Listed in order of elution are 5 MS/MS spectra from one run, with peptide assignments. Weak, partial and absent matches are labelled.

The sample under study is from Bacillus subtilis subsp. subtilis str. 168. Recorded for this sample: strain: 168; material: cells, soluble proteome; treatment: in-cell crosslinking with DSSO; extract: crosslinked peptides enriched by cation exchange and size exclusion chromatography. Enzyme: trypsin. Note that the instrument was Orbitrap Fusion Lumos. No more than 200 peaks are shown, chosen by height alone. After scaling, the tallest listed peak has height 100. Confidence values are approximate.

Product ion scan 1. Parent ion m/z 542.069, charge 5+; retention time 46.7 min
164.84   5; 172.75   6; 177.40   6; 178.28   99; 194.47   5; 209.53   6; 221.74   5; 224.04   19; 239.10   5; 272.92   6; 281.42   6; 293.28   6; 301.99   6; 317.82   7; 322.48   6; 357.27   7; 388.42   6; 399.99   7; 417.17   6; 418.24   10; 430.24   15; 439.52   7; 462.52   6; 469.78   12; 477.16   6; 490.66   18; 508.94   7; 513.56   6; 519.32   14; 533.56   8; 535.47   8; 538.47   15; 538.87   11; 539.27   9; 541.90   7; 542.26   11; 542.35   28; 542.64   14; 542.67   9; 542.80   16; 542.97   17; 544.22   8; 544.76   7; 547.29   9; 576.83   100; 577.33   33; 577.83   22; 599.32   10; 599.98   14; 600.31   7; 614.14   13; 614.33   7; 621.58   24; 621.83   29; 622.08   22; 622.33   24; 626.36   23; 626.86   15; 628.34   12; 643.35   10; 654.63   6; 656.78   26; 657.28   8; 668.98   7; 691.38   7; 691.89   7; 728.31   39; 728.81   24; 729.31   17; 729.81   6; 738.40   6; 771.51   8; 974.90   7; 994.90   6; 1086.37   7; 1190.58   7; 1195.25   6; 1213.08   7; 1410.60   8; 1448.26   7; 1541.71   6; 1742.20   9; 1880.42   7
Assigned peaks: nothing assigned
Candidate: unknown

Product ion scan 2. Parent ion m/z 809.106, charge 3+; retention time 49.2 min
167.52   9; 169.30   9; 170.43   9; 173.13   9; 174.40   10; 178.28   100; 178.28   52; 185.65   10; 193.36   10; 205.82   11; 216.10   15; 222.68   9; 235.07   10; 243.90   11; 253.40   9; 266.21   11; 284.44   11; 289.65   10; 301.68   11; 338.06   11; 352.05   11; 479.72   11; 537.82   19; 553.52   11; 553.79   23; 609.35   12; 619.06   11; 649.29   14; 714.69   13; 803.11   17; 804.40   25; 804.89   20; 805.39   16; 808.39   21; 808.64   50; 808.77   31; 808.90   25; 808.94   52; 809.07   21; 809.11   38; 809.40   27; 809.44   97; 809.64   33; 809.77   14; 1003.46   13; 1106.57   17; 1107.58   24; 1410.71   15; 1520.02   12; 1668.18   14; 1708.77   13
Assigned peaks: nothing assigned
Candidate: unassigned

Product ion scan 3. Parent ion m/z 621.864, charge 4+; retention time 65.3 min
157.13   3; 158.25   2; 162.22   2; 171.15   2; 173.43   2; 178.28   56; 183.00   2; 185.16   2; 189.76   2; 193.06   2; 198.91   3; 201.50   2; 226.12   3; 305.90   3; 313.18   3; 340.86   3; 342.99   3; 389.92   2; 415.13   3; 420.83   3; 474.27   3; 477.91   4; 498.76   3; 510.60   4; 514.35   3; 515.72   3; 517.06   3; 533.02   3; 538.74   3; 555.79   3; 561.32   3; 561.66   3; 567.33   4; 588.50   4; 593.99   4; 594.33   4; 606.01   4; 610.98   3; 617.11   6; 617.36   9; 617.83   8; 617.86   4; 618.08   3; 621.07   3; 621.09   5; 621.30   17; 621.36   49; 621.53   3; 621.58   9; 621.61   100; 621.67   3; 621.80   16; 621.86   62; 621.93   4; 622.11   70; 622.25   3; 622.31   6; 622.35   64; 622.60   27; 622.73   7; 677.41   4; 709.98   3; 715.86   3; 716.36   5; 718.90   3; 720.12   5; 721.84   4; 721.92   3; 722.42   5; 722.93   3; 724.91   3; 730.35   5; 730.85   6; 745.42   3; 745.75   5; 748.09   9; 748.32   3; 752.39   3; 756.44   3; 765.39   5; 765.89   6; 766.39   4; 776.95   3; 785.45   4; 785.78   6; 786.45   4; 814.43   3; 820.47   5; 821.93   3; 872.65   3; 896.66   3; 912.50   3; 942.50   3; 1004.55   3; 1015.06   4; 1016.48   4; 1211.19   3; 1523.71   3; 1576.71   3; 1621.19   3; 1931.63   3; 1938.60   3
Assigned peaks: nothing assigned
Candidate: no peptide assigned

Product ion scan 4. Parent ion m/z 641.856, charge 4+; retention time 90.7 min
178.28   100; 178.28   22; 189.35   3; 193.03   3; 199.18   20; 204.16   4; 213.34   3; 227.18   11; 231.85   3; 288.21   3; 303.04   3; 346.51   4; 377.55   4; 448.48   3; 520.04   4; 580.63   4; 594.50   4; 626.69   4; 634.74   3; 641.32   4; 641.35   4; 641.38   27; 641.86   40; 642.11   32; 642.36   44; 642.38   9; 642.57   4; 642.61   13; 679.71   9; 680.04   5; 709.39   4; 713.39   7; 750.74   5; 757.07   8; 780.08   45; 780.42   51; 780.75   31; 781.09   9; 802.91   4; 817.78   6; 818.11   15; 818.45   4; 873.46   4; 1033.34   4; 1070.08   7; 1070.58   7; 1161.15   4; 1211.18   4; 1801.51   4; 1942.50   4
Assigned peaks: nothing assigned
Candidate: no confident match

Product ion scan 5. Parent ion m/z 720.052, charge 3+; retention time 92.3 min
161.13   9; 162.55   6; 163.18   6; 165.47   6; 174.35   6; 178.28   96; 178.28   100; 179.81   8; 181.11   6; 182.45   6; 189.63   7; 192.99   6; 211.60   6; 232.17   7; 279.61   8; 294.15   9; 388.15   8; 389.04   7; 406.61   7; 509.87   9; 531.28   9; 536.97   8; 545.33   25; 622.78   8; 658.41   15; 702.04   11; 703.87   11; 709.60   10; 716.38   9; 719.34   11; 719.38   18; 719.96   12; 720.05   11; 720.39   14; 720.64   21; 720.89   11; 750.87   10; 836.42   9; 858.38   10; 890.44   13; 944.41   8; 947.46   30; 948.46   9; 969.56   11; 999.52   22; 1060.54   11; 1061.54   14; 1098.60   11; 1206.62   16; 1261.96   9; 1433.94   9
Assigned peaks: nothing assigned
Candidate: no peptide assigned